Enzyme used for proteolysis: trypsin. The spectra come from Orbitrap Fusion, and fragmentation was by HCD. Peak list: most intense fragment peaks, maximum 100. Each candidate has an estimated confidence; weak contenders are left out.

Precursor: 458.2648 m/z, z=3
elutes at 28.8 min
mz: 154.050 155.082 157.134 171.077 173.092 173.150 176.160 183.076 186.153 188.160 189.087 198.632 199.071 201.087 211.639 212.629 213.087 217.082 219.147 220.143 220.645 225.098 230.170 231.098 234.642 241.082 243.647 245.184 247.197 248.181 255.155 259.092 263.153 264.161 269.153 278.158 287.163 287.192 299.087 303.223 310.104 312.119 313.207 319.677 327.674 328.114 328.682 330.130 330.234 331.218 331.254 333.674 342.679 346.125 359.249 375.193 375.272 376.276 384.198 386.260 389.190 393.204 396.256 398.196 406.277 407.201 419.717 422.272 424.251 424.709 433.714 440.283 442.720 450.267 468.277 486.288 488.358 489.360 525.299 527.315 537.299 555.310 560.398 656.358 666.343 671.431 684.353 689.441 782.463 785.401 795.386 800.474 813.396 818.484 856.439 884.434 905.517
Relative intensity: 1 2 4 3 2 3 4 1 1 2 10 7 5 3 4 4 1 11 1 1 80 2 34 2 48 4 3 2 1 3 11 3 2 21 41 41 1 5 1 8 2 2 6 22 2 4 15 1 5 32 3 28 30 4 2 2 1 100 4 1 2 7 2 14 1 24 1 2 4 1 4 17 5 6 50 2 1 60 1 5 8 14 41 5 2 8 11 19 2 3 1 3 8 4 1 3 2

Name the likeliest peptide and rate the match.
[TMT6plex]-THSEEALK[TMT6plex] [very high, 99%]

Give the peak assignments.
mz,ion
376.276,y1
489.360,y2
468.277,b2
234.642,b2++
560.398,y3
278.158,b3++
269.153,b3-H2O++
230.170,cleaved tag
331.218,b1
342.679,b4++
333.674,b4-H2O++
407.201,b5++
689.441,y4
440.283,a2
398.196,b5-H2O++
555.310,b3
217.082,int(SE)
684.353,b4
189.087,int(SE-CO)
671.431,y4-H2O
537.299,b3-H2O
303.223,a1
813.396,b5
450.267,b2-H2O
527.315,a3
656.358,a4
199.071,int(SE-H2O)
442.720,b6++
346.125,int(SEE)
433.714,b6-H2O++
818.484,y5
241.082,int(EE-H2O)
328.114,int(SEE-H2O)
259.092,int(EE)
785.401,a5
201.087,int(EA)
884.434,b6
800.474,y5-H2O
312.119,int(EEA-H2O)
359.249,y1-NH3
666.343,b4-H2O
173.092,int(EA-CO)
245.184,y2++
231.098,int(EE-CO)
905.517,y6
225.098,int(HS)
330.130,int(EEA)
856.439,a6
795.386,b5-H2O
183.076,int(EA-H2O)